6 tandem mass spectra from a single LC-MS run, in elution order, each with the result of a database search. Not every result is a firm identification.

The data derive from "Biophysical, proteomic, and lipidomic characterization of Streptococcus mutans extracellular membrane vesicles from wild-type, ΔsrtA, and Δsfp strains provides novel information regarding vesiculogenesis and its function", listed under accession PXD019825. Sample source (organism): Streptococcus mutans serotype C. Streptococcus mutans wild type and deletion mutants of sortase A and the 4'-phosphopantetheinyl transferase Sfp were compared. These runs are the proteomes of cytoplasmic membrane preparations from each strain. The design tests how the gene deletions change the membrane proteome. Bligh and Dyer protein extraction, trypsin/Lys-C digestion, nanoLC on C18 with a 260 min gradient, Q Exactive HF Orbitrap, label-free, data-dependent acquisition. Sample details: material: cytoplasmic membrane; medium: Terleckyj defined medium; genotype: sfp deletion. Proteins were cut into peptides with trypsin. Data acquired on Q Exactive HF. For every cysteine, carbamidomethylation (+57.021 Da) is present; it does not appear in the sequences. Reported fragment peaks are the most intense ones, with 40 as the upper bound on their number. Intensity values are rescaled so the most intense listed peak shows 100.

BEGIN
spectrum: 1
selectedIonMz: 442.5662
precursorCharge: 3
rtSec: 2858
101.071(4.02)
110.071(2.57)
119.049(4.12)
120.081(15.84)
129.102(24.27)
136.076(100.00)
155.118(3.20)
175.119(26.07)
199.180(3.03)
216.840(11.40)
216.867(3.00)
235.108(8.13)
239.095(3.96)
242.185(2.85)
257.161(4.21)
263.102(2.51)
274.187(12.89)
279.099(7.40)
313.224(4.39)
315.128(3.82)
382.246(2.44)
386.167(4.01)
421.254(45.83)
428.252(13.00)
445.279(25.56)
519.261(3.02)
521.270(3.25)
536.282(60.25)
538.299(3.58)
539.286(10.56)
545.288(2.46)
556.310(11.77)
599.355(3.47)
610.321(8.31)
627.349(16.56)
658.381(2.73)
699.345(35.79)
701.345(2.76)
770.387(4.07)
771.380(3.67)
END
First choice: KLADQAYDFVR 0.99
Calculated monoisotopic mass: 1324.6776 Da; Bonds covered: 9 of 10; Measured neutral mass: 1324.677 Da
Peak labels: 136.076 = Y immonium | 536.282 = y4 | 421.254 = y3 | 699.345 = y5 | 175.119 = y1 | 627.349 = b6 | 120.081 = F immonium | 428.252 = b4 | 274.187 = y2 | 556.310 = b5 | 539.286 = b5-NH3 | 610.321 = b6-NH3 | 235.108 = AY internal | 279.099 = YD internal | 313.224 = b3 | 257.161 = y2-NH3 | 770.387 = y6 | 101.071 = Q immonium | 386.167 = ADQA internal | 315.128 = ADQ internal | 538.299 = b5-H2O | 599.355 = a6 | 519.261 = y4-NH3 | 242.185 = b2 | 263.102 = DF internal

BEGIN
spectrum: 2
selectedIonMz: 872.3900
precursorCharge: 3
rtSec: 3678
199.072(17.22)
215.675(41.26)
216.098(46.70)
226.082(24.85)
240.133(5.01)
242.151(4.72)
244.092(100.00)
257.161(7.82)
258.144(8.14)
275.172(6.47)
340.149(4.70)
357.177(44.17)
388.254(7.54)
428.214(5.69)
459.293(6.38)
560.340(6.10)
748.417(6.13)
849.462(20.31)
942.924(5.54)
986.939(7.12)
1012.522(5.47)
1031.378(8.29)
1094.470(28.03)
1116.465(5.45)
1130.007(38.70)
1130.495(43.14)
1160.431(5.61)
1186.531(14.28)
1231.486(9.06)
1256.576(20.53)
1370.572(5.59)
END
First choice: NEIASESYDEAKDEYTSTTALQK with a sodium ion in place of a proton (+21.982 Da); the site is not settled 0.90
Measured neutral mass: 2614.148 Da
Peak labels: 244.092 = b2 | 216.098 = a2 | 357.177 = b3 | 1130.007 = y20++ | 1094.470 = y19++ | 226.082 = b2-H2O | 1256.576 = y11 | 849.462 = y8 | 1186.531 = y21++ | 1231.486 = b11 | 1031.378 = b9 | 258.144 = y2-NH3 | 257.161 = y2-H2O | 388.254 = y3 | 275.172 = y2 | 459.293 = y4 | 748.417 = y7 | 560.340 = y5 | 428.214 = b4 | 1160.431 = b10 | 942.924 = y16++ | 1012.522 = y9 | 242.151 = LQ internal | 340.149 = b3-NH3

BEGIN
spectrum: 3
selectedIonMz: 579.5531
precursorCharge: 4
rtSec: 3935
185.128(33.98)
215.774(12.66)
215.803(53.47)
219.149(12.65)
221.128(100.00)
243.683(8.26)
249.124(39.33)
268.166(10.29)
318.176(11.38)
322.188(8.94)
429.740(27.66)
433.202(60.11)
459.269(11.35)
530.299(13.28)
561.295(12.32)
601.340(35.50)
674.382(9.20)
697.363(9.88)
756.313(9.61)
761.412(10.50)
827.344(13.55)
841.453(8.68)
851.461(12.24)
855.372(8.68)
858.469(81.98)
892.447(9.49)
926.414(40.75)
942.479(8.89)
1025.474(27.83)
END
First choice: ALTFVTDSSHIDAVPSIKN[Deamidated]GNK 0.85; or anything else 0.15
Calculated monoisotopic mass: 2314.1805 Da; Bonds covered: 9 of 21; Measured neutral mass: 2314.183 Da
Peak labels: 221.128 = TF-CO internal | 858.469 = y8 | 433.202 = y4 | 249.124 = TF internal | 185.128 = b2 | 429.740 = y8++ | 561.295 = y5 | 318.176 = y3 | 761.412 = y7 | 268.166 = b3-H2O | 697.363 = y13++ | 892.447 = y17++ | 674.382 = y6 | 841.453 = y8-NH3

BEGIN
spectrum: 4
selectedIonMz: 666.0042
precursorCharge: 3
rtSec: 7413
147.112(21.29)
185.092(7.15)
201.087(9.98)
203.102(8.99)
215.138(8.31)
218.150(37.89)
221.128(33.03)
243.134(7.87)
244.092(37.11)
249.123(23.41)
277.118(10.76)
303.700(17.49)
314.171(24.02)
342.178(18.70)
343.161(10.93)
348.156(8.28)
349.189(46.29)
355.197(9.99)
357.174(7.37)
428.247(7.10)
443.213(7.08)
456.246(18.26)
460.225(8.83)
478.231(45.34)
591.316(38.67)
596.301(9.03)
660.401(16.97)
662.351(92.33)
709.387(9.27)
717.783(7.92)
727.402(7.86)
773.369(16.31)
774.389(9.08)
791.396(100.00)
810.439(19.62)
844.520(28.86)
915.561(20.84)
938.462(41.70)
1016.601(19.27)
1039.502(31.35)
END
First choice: VN[Deamidated]QIGTLTETFEAIEMAK 0.85; or VNQ[Deamidated]IGTLTETFEAIEMAK 0.15
Calculated monoisotopic mass: 1994.9871 Da; Bonds covered: 12 of 17; Measured neutral mass: 1994.991 Da
Peak labels for the first candidate: 791.396 = y7 | 662.351 = y6 | 349.189 = y3 | 478.231 = y4 | 938.462 = y8 | 591.316 = y5 | 218.150 = y2 | 244.092 = N[Deamidated]Q internal | 221.128 = TF-CO internal | 1039.502 = y9 | 314.171 = EAI internal | 249.123 = TF internal | 147.112 = y1 | 810.439 = b8-H2O | 456.246 = b4 | 343.161 = b3 | 277.118 = FE internal | 201.087 = EA internal | 709.387 = b7-H2O | 596.301 = b6-H2O | 460.225 = y4-H2O | 215.138 = TL internal | 348.156 = FEA internal | 243.134 = IE internal | 727.402 = b7 | 357.174 = N[Deamidated]QI internal | 428.247 = a4 | 443.213 = EAIE internal

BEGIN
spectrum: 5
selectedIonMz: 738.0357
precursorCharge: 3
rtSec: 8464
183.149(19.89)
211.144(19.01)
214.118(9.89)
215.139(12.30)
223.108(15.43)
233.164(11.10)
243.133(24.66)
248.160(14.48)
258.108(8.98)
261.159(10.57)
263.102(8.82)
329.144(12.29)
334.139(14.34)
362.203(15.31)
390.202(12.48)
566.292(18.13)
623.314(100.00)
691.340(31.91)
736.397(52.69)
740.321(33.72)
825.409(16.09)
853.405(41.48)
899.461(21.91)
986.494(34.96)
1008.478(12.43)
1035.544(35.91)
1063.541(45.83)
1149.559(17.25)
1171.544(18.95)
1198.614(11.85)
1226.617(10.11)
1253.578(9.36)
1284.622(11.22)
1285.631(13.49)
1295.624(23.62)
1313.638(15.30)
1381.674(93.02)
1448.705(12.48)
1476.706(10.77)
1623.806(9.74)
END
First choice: AAADFLEIPLYSYLGGFNTK + a sodium ion in place of a proton (+21.982 Da) (site open) 0.90
Measured neutral mass: 2211.085 Da
Peak labels: 623.314 = y6 | 736.397 = y7 | 1063.541 = b10 | 853.405 = b8 | 1035.544 = a10 | 986.494 = y9 | 740.321 = b7 | 1295.624 = b12-H2O | 899.461 = y8 | 183.149 = IP-CO internal | 211.144 = IP internal | 566.292 = y5 | 1149.559 = y10 | 825.409 = a8 | 362.203 = y3 | 1313.638 = b12 | 248.160 = y2 | 334.139 = ADF internal | 1448.705 = a13 | 329.144 = b4 | 233.164 = FL-CO internal | 1476.706 = b13 | 261.159 = FL internal | 214.118 = b3 | 1623.806 = y14 | 258.108 = AAD internal | 263.102 = DF internal

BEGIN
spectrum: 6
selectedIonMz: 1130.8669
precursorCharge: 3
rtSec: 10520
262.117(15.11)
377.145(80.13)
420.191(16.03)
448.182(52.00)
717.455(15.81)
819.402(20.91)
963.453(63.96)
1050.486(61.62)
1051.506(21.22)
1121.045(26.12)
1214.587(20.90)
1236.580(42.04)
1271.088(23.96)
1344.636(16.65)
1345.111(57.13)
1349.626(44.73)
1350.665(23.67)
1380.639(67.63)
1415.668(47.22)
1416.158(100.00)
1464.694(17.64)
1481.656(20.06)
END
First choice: FNDAIAAFDADDEILVLADLWSGSPFNQASR and a sodium ion in place of a proton (+21.982 Da), position not fixed by the fragments 0.40; or anything else 0.60
Measured neutral mass: 3389.579 Da
Peak labels: 1416.158 = y26++ iso1 | 377.145 = b3 | 963.453 = y9 | 1050.486 = y10 | 448.182 = b4 | 1415.668 = y26++ | 1236.580 = y11 | 1271.088 = y23++ | 819.402 = y7 | 1464.694 = y13 | 1344.636 = y24++ | 262.117 = b2